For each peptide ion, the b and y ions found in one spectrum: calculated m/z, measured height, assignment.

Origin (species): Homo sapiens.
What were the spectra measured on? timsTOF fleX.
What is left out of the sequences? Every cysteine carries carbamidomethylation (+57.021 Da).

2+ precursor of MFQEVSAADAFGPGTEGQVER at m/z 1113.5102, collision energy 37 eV
407.17 967 b3
588.31 999 y5
635.29 765 b5
793.35 701 b7
864.39 712 b8
979.42 819 b9
1029.50 340 y10
1176.56 521 y11
1197.52 298 b11
1247.60 351 y12
1254.55 521 b12
1362.63 308 y13
1591.73 191 y16

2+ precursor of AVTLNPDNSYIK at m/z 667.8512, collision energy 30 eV
272.16 184 b3
385.24 690 b4
499.29 630 b5
510.29 476 y4
624.34 268 y5
739.36 190 y6
836.41 529 y7
950.46 999 y8
1063.54 303 y9
1164.59 476 y10

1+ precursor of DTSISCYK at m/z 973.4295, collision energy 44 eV
417.20 907 b4
470.21 707 y3
504.23 999 b5
557.24 830 y4
670.32 999 y5
757.35 569 y6
858.40 369 y7

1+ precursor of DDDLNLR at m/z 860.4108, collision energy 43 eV
515.33 738 y4
573.22 772 b5
630.36 999 y5
686.30 318 b6
745.38 250 y6

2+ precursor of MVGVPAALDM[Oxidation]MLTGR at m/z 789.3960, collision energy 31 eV
288.14 82 b3
387.21 999 b4
555.30 500 b6
577.31 606 y5
626.33 475 b7
724.35 246 y6
839.38 328 y7
952.46 295 y8
1001.48 270 b10
1023.50 622 y9
1094.53 401 y10
1191.59 491 y11
1245.60 303 b12
1346.65 205 b13

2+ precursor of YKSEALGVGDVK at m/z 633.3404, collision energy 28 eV
246.18 723 y2
292.17 999 b2
508.24 683 b4
517.30 710 y5
574.32 946 y6
687.40 355 y7
692.36 894 b6
758.44 631 y8
887.48 946 y9
974.52 868 y10
1020.50 434 b10
1102.61 526 y11

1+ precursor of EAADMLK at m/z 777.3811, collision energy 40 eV
387.15 789 b4
391.24 777 y3
506.26 999 y4
518.19 814 b5
577.30 444 y5
631.28 900 b6
648.34 925 y6

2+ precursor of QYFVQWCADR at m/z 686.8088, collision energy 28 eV
290.15 77 y2
292.13 551 b2
361.18 439 y3
439.20 422 b3
521.21 689 y4
538.27 629 b4
666.32 637 b5
707.29 999 y5
835.35 568 y6
852.40 655 b6
934.42 319 y7
1012.43 301 b7
1081.49 887 y8
1198.50 276 b9

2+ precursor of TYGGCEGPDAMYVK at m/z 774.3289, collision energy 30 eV
246.18 106 y2
265.12 615 b2
322.14 940 b3
379.16 408 b4
409.24 485 y3
539.19 402 b5
540.29 709 y4
611.32 313 y5
668.23 999 b6
725.26 272 b7
726.35 414 y6
823.40 343 y7
880.42 993 y8
937.34 491 b9
1008.37 136 b10
1009.47 668 y9
1139.41 148 b11
1169.50 579 y10
1226.52 313 y11
1283.54 514 y12
1302.48 195 b12
1401.54 408 b13

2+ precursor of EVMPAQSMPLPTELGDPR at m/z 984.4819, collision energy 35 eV
272.17 999 y2
444.22 833 y4
528.25 484 b5
557.30 439 y5
656.31 863 b6
686.35 197 y6
874.38 984 b8
1084.52 605 b10
1094.58 666 y10

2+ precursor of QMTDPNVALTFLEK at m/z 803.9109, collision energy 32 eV
260.11 737 b2
389.24 686 y3
476.18 757 b4
536.31 999 y4
573.23 949 b5
637.36 777 y5
821.48 464 y7
857.38 747 b8
920.55 192 y8
1034.59 212 y9
1071.51 585 b10
1131.64 111 y10
1246.67 868 y11
1347.72 404 y12